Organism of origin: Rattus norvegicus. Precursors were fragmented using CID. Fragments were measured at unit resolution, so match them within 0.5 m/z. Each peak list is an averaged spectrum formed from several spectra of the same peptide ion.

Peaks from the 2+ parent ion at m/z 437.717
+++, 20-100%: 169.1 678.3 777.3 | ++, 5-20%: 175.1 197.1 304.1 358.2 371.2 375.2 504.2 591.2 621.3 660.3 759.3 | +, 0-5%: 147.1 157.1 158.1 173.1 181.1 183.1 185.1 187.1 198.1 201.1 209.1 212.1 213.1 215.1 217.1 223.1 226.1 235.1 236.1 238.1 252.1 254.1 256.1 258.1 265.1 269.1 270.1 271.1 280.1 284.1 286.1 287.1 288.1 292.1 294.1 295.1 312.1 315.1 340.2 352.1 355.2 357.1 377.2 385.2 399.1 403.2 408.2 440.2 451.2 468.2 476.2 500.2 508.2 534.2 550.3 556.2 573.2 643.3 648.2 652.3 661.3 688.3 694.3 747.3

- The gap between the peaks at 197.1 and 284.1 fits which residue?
  The gap equals 87.0 and corresponds to serine (S), which has a residue mass of 87.0.

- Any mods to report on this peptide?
  The answer is no.

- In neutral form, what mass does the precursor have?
  The calculation (m/z − 1.00728) × 2 returns 873.419 Da.

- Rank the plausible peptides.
  1. PVSSEAER, almost certain

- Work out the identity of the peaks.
  678.3 (y6) | 777.3 (y7) | 169.1 (a2) | 175.1 (y1) | 375.2 (y3) | 591.2 (y5) | 660.3 (y6-18) | 197.1 (b2) | 759.3 (y7-18) | 358.2 (y3-17) | 504.2 (y4) | 304.1 (y2) | 371.2 (b4) | 286.1 (y2-18) | 284.1 (b3) | 357.1 (y3-18) | 573.2 (y5-18)

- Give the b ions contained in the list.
  b2, b3 and b4.

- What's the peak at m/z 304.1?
  mz=304.1; ion=y2; description=the last 2 residues (ER), charge 1+

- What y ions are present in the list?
  y1, y2, y3, y4, y5, y6 and y7.